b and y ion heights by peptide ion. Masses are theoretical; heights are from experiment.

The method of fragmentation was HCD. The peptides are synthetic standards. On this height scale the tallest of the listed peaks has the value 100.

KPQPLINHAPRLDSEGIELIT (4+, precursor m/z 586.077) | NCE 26
m=120.066 i=19 [y1],
m=233.150 i=6 [y2],
m=464.772 i=2 [b8^2+],
m=500.290 i=5 [b9^2+],
m=585.316 i=9 [b16^3+],
m=623.011 i=13 [b17^3+],
m=623.338 i=12 [y11^2+],
m=666.025 i=100 [b18^3+],
m=703.720 i=18 [b19^3+],
m=741.415 i=2 [b20^3+],
m=848.960 i=1 [b15^2+],
m=877.471 i=13 [b16^2+],
m=934.013 i=7 [b17^2+],
m=998.534 i=39 [b18^2+],
m=1055.076 i=11 [b19^2+]

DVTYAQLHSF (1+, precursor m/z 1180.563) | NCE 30
m=215.103 i=8 [b2],
m=253.118 i=7 [y2],
m=316.150 i=33 [b3],
m=390.177 i=100 [y3],
m=479.214 i=23 [b4],
m=503.261 i=28 [y4],
m=550.251 i=55 [b5],
m=631.320 i=16 [y5],
m=678.309 i=31 [b6],
m=702.357 i=22 [y6],
m=791.393 i=33 [b7],
m=865.420 i=6 [y7],
m=928.452 i=32 [b8],
m=966.468 i=7 [y8],
m=1015.484 i=20 [b9]

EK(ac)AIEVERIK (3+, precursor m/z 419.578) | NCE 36
m=147.113 i=31 [y1],
m=260.197 i=9 [y2],
m=300.155 i=19 [b2],
m=322.708 i=8 [y5^2+],
m=371.193 i=16 [b3],
m=416.298 i=30 [y3],
m=443.771 i=3 [y7^2+],
m=545.341 i=75 [y4],
m=644.409 i=83 [y5],
m=773.452 i=100 [y6],
m=886.536 i=7 [y7],
m=957.573 i=2 [y8]

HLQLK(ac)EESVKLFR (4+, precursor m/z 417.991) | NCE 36
m=175.119 i=36 [y1],
m=251.150 i=100 [b2],
m=282.187 i=10 [y4^2+],
m=322.187 i=38 [y2],
m=331.721 i=3 [y5^2+],
m=375.237 i=12 [y6^2+],
m=379.209 i=32 [b3],
m=412.231 i=9 [b10^3+],
m=435.271 i=79 [y3],
m=439.758 i=3 [y7^2+],
m=492.293 i=28 [b4],
m=504.280 i=11 [y8^2+],
m=563.366 i=84 [y4],
m=662.435 i=18 [y5],
m=749.467 i=43 [y6],
m=878.509 i=21 [y7],
m=1007.552 i=9 [y8]

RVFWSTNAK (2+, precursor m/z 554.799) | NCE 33
m=147.113 i=84 [y1],
m=218.150 i=78 [y2],
m=256.177 i=9 [b2],
m=295.166 i=10 [b4^2+],
m=332.193 i=24 [y3],
m=338.682 i=2 [b5^2+],
m=403.245 i=30 [b3],
m=433.241 i=14 [y4],
m=481.746 i=13 [b8^2+],
m=520.273 i=17 [y5],
m=589.325 i=49 [b4],
m=676.357 i=42 [b5],
m=706.352 i=8 [y6],
m=777.404 i=61 [b6],
m=853.420 i=9 [y7],
m=891.447 i=100 [b7],
m=952.489 i=6 [y8],
m=962.484 i=40 [b8]

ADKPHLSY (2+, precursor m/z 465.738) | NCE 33
m=182.081 i=100 [y1],
m=187.071 i=21 [b2],
m=269.113 i=81 [y2],
m=275.143 i=16 [b5^2+],
m=331.685 i=8 [b6^2+],
m=372.706 i=9 [y6^2+],
m=375.201 i=24 [b7^2+],
m=382.197 i=4 [y3],
m=430.219 i=11 [y7^2+],
m=519.256 i=16 [y4],
m=549.278 i=70 [b5],
m=616.309 i=55 [y5],
m=662.362 i=16 [b6],
m=744.404 i=19 [y6],
m=749.394 i=7 [b7],
m=859.431 i=19 [y7]

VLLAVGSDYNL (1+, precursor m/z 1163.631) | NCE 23
m=213.160 i=4 [b2],
m=246.145 i=5 [y2],
m=326.244 i=15 [b3],
m=397.281 i=76 [b4],
m=409.208 i=4 [y3],
m=496.349 i=80 [b5],
m=524.235 i=2 [y4],
m=553.371 i=31 [b6],
m=611.267 i=9 [y5],
m=640.403 i=25 [b7],
m=668.289 i=82 [y6],
m=755.430 i=75 [b8],
m=767.357 i=100 [y7],
m=838.394 i=65 [y8],
m=918.493 i=88 [b9],
m=951.478 i=37 [y9],
m=1032.536 i=66 [b10],
m=1064.562 i=3 [y10]

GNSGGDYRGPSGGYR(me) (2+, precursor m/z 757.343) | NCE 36
m=172.072 i=8 [b2],
m=189.135 i=16 [y1],
m=259.104 i=2 [b3],
m=432.228 i=1 [y8^2+],
m=466.241 i=4 [y4],
m=513.759 i=100 [y9^2+],
m=553.273 i=1 [y5],
m=571.273 i=1 [y10^2+],
m=628.294 i=3 [y12^2+],
m=650.326 i=9 [y6],
m=671.810 i=4 [y13^2+],
m=707.347 i=31 [y7],
m=807.338 i=5 [b8],
m=864.359 i=1 [b9],
m=1162.487 i=4 [b13],
m=1325.551 i=6 [b14]

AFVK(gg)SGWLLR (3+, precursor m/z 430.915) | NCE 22
m=175.119 i=3 [y1],
m=201.147 i=3 [y3^2+],
m=219.113 i=27 [b2],
m=280.663 i=2 [b4^2+],
m=288.203 i=15 [y2],
m=294.187 i=4 [y4^2+],
m=318.181 i=5 [b3],
m=366.214 i=2 [y6^2+],
m=401.287 i=27 [y3],
m=445.730 i=2 [b7^2+],
m=487.283 i=34 [y7^2+],
m=536.817 i=100 [y8^2+],
m=560.319 i=2 [b4],
m=587.366 i=9 [y4],
m=610.351 i=14 [y9^2+],
m=644.388 i=10 [y5],
m=647.351 i=2 [b5],
m=704.373 i=2 [b6],
m=731.420 i=22 [y6],
m=890.452 i=3 [b7],
m=973.558 i=2 [y7]